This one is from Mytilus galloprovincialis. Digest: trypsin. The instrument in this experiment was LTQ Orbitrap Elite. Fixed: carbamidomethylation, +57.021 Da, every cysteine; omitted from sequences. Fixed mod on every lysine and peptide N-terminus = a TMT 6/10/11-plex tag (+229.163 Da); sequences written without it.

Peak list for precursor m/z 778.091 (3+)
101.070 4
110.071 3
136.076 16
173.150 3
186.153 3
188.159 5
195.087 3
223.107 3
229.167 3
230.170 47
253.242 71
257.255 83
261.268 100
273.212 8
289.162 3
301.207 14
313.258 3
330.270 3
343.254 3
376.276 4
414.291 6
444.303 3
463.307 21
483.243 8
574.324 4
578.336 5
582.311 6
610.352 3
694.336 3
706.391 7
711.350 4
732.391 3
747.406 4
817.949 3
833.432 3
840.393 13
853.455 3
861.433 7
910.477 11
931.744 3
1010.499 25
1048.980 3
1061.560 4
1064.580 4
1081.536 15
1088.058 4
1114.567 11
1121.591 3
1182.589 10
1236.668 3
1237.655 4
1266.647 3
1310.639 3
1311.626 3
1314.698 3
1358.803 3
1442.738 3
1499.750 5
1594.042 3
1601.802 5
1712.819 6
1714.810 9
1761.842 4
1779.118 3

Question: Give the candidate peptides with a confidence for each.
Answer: ALCTGEKGFGFQDSK (99%)

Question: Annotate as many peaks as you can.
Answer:
376.276  y1 +K
463.307  y2 +S
578.336  y3 +D
706.391  y4 +Q
853.455  y5 +F
910.477  y6 +G
1114.567  y8 +GF
301.207  b1 +A
414.291  b2 +L
574.324  b3 +C
732.391  b5 +TG
861.433  b6 +E
273.212  a1
833.432  a6
101.070  immonium Q
230.170  intact tag